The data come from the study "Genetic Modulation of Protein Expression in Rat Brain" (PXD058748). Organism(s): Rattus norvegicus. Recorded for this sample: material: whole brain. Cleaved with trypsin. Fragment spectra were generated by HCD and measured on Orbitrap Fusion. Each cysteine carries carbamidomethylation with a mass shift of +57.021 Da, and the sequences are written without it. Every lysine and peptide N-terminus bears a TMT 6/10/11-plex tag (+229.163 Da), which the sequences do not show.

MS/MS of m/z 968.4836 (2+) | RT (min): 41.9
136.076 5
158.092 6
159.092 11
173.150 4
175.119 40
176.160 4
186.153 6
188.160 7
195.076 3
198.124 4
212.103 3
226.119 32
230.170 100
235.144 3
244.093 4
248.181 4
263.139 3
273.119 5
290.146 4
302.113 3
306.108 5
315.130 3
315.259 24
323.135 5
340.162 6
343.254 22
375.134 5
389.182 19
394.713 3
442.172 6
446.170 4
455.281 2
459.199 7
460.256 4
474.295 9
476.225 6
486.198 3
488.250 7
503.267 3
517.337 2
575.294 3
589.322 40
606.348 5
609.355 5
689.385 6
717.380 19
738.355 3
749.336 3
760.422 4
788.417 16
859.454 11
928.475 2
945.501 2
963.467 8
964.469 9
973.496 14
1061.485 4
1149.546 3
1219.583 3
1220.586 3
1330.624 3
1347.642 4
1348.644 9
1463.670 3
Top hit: IMDQAANPQYVWDR
How sure: 99%
Mods: only the fixed ones | Chemical formula: C83[13C]4H131N22[15N]O25S | Theoretical neutral mass: 1934.9512 Da | Mass error: +0.8 ppm | From protein: Cytoplasmic linker associated protein 1 (Clasp1, F1LNQ9) | Location: 118-131 | Species: Rattus norvegicus | Measured neutral mass: 1934.953 Da | Stretches of unproven order: P8-Q9
Ions assigned:
- imm(Y), 136.076
- y1-NH3, 158.092
- imm(W), 159.092
- y1, 175.119
- int. PQ-CO, 198.124
- int. NP, 212.103
- int. PQ, 226.119
- cleaved tag, 230.170
- int. YV-CO, 235.144
- int. DQ, 244.093
- int. YV, 263.139
- y2-NH3, 273.119
- y2, 290.146
- int. WD, 302.113
- int. DQA, 315.130
- a1, 315.259
- int. NPQ, 340.162
- b1, 343.254
- int. MDQ, 375.134
- int. PQY, 389.182
- int. MDQA, 446.170
- y3-NH3, 459.199
- b2, 474.295
- y3, 476.225
- int. PQYV, 488.250
- y4, 575.294
- b3, 589.322
- a4, 689.385
- b4, 717.380
- y5, 738.355
- a5, 760.422
- b5, 788.417
- b6, 859.454
- a7, 945.501
- y7, 963.467
- y7 M+1, 964.469
- b7, 973.496
- y10, 1219.583
- y10 M+1, 1220.586
- y11-NH3, 1330.624
- y11, 1347.642